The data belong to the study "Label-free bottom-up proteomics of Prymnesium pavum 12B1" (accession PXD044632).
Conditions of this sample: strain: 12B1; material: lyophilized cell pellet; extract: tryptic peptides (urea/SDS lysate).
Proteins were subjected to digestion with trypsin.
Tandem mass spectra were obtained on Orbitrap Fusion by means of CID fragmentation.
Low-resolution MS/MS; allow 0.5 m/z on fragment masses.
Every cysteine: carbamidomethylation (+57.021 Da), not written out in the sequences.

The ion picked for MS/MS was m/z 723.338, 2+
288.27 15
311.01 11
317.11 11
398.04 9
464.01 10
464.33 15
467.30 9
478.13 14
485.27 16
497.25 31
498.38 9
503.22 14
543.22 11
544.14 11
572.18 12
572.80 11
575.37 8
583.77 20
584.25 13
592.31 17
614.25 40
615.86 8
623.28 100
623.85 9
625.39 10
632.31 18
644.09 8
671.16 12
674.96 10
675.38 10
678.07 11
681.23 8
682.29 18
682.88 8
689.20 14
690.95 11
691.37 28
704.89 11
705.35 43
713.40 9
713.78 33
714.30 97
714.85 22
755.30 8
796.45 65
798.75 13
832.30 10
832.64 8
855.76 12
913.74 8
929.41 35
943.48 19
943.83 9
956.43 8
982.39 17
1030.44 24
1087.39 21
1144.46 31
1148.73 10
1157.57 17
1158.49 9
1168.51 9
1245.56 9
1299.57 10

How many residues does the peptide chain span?
Peptide length = 14 residues.

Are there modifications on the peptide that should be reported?
Yes, modified as follows: oxidation on M9 and oxidation on M12.

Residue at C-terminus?
K (lysine).

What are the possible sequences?
SLTGGSFGM(ox)QGM(ox)LK
Probability correct: 99%

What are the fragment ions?
y4 at 464.33; b6-H2O at 485.27; b6 at 503.22; y11^2 at 572.80; y5 at 592.31; y12-H2O^2 at 614.25; y12^2 at 623.28; b7-H2O at 632.31; precursor-H2O^2 at 714.30; y7 at 796.45; y8 at 943.48; b10 at 982.39; y9 at 1030.44; y10 at 1087.39; y11 at 1144.46; b12-H2O at 1168.51; y12 at 1245.56; b13 at 1299.57